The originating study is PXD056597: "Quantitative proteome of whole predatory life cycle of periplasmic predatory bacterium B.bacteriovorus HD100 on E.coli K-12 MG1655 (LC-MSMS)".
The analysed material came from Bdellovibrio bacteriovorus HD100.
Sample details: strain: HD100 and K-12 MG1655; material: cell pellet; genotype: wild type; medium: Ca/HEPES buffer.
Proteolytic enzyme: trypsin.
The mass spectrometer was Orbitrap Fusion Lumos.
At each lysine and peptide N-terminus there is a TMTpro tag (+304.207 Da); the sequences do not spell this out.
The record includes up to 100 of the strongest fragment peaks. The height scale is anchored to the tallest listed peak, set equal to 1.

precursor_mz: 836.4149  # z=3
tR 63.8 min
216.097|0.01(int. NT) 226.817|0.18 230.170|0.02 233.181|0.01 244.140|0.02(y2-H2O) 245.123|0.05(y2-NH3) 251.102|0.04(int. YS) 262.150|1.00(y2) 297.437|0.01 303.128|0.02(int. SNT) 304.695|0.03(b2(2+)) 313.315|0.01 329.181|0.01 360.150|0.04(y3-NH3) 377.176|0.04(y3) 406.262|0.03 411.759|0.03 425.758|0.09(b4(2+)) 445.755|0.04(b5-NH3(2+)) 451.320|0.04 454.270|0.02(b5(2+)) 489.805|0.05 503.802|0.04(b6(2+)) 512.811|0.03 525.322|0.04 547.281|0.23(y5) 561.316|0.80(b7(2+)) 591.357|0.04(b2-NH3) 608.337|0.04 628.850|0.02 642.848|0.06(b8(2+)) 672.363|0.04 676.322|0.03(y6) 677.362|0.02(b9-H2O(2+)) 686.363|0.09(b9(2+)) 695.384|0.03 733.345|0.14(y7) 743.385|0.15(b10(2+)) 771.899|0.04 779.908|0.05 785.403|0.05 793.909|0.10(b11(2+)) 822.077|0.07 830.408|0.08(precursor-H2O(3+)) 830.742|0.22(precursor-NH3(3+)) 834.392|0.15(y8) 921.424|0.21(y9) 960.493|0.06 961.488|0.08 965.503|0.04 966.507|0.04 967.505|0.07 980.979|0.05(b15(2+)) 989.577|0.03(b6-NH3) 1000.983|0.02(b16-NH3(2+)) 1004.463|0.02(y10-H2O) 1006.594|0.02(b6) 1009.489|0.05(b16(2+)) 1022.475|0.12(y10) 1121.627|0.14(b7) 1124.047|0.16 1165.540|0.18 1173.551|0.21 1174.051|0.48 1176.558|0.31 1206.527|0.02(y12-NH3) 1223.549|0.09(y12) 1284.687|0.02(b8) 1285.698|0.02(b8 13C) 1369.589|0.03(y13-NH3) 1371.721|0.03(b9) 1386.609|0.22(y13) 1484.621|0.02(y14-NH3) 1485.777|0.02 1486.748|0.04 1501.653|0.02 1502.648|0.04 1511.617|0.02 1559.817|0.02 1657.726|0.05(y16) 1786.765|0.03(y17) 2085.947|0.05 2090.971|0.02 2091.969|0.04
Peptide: FRLEGVDYSNTSTGEGLDSR
ID confidence: 99%
Mods: only the fixed ones; Error: -1.3 ppm; Bond coverage: 17 of 19; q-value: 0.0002; Protein: Uncharacterized protein (Bd0221, Q6MR77); Location: 380-399; Neutral mass: 2506.223 Da